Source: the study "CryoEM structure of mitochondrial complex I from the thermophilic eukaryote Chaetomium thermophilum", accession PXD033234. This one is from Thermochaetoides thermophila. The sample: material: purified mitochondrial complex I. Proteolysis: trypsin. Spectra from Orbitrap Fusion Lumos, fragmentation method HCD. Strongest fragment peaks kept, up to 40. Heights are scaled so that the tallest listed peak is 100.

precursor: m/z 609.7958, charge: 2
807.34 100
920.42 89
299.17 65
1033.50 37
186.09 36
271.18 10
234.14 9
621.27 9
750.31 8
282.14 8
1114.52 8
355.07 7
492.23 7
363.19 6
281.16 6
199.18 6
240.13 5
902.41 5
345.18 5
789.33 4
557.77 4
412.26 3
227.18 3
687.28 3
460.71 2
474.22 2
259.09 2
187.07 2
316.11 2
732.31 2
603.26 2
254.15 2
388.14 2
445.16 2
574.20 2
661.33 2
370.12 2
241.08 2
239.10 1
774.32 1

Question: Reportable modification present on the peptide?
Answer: Modifications to report: none.

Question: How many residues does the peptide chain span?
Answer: It has 11 residues.

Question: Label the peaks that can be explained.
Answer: {"b2": 186.09, "internal-GE": 187.07, "internal-LL-CO": 199.18, "internal-LL": 227.18, "y2": 234.14, "internal-EE-H2O": 241.08, "internal-EE": 259.09, "a3": 271.18, "b3-H2O": 281.16, "b3-NH3": 282.14, "b3": 299.17, "internal-GEE": 316.11, "y3-H2O": 345.18, "y3": 363.19, "internal-EEE-H2O": 370.12, "internal-EEE": 388.14, "b4": 412.26, "internal-GEEE": 445.16, "y8^2": 460.71, "y4-H2O": 474.22, "y4": 492.23, "y5-H2O": 603.26, "y5": 621.27, "y6-H2O": 732.31, "y6": 750.31, "y7-H2O": 789.33, "y7": 807.34, "y8-H2O": 902.41, "y8": 920.42, "y9": 1033.50}

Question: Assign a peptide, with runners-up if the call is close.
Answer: NALLGEEEESK
How sure: 99%
Other contenders: n/a

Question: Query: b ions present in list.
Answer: b2, b3 and b4.